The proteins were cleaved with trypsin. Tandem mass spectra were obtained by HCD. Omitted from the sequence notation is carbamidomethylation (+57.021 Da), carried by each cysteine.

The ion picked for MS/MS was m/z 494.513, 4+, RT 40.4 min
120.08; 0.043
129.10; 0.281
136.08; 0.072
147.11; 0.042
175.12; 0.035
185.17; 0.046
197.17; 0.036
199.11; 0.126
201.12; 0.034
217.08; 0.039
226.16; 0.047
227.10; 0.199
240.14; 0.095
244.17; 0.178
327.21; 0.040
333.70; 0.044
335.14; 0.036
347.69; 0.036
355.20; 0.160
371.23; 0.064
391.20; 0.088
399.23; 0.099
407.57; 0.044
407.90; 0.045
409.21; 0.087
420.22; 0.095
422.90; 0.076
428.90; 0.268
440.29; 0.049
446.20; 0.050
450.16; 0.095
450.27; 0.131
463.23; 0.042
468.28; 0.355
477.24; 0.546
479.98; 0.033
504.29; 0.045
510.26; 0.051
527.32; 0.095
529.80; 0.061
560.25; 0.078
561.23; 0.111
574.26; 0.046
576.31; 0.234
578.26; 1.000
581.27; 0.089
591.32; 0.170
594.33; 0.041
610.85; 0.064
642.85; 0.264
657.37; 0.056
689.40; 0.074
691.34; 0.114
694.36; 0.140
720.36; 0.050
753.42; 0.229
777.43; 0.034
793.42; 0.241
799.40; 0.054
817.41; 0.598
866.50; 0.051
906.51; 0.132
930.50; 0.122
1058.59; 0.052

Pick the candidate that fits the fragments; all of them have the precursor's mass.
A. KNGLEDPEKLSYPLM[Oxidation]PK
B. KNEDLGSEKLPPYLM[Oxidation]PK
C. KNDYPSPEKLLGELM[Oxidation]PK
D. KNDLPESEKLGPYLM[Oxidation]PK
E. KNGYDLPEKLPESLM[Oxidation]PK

Pick E, KNGYDLPEKLPESLM[Oxidation]PK. Series b and y, matched ions: 4 for A, 4 for B, 4 for C, 4 for D and 17 for E.

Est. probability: 0.99
Fragment matches: b5 578.26; y7 817.41; int(LPEK) 468.28; y1-H2O 129.10; y11+++ 428.90; y11++ 642.85; y7-CH4SO 753.42; int(PE) 227.10; y2 244.17; y5 591.32; int(PEK) 355.20; int(PE-CO) 199.11; y8 930.50; b6 691.34; b5-NH3 561.23; y5-CH4SO 527.32; int(NGYD) 450.16; y3 391.20; y7++ 409.21; b5-H2O 560.25; imm Y 136.08; int(EKL) 371.23; y11-CH4SO++ 610.85; y9++ 529.80; y7-H2O 799.40; y9 1058.59; y8-CH4SO 866.50; b4-NH3 446.20; y6 720.36; y4-CH4SO 440.29; y2-H2O 226.16; int(PESLM[Oxidation]) 574.26; y4 504.29; b4 463.23; y1 147.11; y10++ 594.33; y3-CH4SO 327.21; int(ES) 217.08; int(NGY) 335.14; int(SL) 201.12